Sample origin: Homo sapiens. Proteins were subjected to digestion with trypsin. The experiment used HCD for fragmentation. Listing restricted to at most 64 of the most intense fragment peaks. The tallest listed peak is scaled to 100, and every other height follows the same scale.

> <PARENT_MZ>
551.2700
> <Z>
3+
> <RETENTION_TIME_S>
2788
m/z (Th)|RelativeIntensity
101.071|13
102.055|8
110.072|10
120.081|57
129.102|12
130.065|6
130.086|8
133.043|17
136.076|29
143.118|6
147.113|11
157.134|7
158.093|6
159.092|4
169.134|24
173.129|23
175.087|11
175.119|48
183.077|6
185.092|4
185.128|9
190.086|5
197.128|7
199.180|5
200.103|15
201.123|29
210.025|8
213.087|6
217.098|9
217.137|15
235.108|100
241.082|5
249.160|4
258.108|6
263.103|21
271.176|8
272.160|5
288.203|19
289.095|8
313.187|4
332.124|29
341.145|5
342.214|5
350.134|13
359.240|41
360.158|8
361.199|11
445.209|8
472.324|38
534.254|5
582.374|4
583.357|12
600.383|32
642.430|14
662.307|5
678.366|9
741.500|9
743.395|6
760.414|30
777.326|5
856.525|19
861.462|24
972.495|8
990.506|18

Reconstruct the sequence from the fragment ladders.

A neutral mass of 1650.788 Da follows from the precursor at m/z 551.2700 with charge 3+.

y series, read from the C-terminus, starting from water plus a proton (19.018):
y1 175.119: +156.101 = R
y2 288.203: +113.084 = L/I
y3 359.240: +71.037 = A
y4 472.324: +113.084 = L/I
y5 600.383: +128.059 = Q
y6 760.414: +160.031 = C(+57.02)
y7 861.462: +101.048 = T
y8 990.506: +129.044 = E
Remainder from the last y ion to MH+: 661.29 = a stretch of undetermined residues

b ions read from the N-terminal end; the starting point is a proton (1.007):
b2 263.103: +262.096 = possibly D + F, or M + M
b3 350.134: +87.031 = S
b5 534.254: +184.120 = possibly A + L/I

Given the precursor mass, the b ion at 534.254 and the y ion at 990.506 break bonds that are 128.04 apart: Q

So far the sequence reads <gap 262.096>S<gap 184.120>QETC[Carbamidomethyl]QLALR, with masses in place of the unread parts. L is written for L/I.

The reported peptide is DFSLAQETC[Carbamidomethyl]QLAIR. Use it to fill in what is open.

262.096 Da is DF, whose residues add up to 262.095.
184.120 Da is LA, whose residues add up to 184.121.
Peptide mass: 1650.804 Da (calculated).

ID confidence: 90%
Fragment matches: 101.071 = immonium Q, 102.055 = immonium E, 120.081 = immonium F, 133.043 = immonium C(cam), 157.134 = internal LA-CO, 158.093 = y1-NH3, 173.129 = internal SL-CO, 175.119 = y1, 185.128 = internal LA, 200.103 = internal AQ, 201.123 = internal SL, 235.108 = a2, 258.108 = internal QE, 263.103 = b2, 271.176 = y2-NH3, 272.160 = internal SLA, 288.203 = y2, 289.095 = internal C[Carbamidomethyl]Q, 313.187 = internal LAQ, 332.124 = b3-H2O, 342.214 = y3-NH3, 350.134 = b3, 359.240 = y3, 445.209 = b4-H2O, 472.324 = y4, 534.254 = b5, 583.357 = y5-NH3, 600.383 = y5, 760.414 = y6, 861.462 = y7, 972.495 = y8-H2O, 990.506 = y8